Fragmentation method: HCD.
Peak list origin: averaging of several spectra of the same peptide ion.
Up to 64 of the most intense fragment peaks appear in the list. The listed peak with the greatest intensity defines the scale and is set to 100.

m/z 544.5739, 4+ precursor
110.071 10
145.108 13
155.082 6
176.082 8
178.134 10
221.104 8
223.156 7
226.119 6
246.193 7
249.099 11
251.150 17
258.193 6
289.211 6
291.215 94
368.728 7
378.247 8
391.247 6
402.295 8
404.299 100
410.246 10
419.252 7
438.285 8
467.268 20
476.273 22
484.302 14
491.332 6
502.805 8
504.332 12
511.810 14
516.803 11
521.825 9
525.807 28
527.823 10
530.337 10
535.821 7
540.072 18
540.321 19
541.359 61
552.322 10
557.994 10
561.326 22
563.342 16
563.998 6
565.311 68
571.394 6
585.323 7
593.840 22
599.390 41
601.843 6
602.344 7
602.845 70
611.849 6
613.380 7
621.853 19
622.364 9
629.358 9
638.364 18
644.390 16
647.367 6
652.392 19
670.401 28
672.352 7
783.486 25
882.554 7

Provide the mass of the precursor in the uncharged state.
By the relation M = (m/z − 1.00728) × 4, M is 2174.266 Da.

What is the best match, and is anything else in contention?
{"(+144.10)-LIDLHTNVATAVLEHIK(+144.10)": "very high"}

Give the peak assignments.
[(110.071, "immonium H"), (145.108, "intact tag"), (223.156, "internal-LH-CO"), (251.150, "internal-LH"), (258.193, "b1"), (291.215, "y1"), (368.728, "b5++"), (404.299, "y2"), (410.246, "b6-H2O++"), (419.252, "b6++"), (467.268, "b7-H2O++"), (476.273, "b7++"), (516.803, "b8-H2O++"), (525.807, "b8++"), (527.823, "y8++"), (540.072, "precursor-H2O++++"), (540.321, "precursor-NH3++++"), (541.359, "y3"), (552.322, "b9-H2O++"), (561.326, "b9++"), (563.342, "y9++"), (563.998, "y14+++"), (571.394, "a4"), (599.390, "b4"), (602.344, "y15+++"), (602.845, "b10-H2O++"), (611.849, "b10++"), (638.364, "b11-H2O++"), (647.367, "b11++"), (652.392, "y4-H2O"), (670.401, "y4"), (783.486, "y5"), (882.554, "y6")]

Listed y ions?
y1, y2, y3, y4, y5, y6, y8, y9, y14 and y15.